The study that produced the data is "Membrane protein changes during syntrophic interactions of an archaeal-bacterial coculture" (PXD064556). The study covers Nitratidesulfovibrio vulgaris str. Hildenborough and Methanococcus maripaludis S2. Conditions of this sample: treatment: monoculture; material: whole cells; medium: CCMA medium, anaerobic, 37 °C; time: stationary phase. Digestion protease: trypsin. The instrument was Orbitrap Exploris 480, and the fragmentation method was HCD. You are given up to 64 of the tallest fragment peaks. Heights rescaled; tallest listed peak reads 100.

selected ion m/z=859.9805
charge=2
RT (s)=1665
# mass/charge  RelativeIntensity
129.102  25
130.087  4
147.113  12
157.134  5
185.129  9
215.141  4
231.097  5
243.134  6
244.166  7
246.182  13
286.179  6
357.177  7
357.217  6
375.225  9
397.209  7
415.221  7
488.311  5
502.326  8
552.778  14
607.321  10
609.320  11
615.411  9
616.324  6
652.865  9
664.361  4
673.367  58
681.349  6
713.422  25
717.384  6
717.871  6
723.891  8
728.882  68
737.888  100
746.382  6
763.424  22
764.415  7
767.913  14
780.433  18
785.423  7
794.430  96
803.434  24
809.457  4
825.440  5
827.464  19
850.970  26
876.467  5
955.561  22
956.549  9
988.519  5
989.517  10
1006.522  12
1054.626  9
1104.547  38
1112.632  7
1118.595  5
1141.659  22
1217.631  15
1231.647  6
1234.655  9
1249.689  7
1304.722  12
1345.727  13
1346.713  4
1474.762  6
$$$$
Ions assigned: b13++ at 737.89, b14++ at 794.43, b13-H2O++ at 728.88, b12++ at 673.37, b10 at 1104.55, precursor-H2O++ at 850.97, y14++ at 803.43, b7 at 763.42, b11 at 1217.63, b10++ at 552.78, b12 at 1345.73, b11++ at 609.32, b6 at 607.32, b9 at 989.52, y5 at 615.41, y4 at 502.33, y9 at 1112.63, y10 at 1249.69, b14-H2O++ at 785.42, b4 at 357.18, b13 at 1474.76, internal EL at 243.13, internal DLK at 357.22, internal EL-CO at 215.14, b12-H2O++ at 664.36
Call: IGGELHRPEDLKELI (confidence 0.99)
Modified residues: none
Precursor mass error: +5.9 ppm
Bond coverage: 11 of 14
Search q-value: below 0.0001
Organism: Methanococcus maripaludis
Order not fixed by the main ion series: G2-E4, P8-E9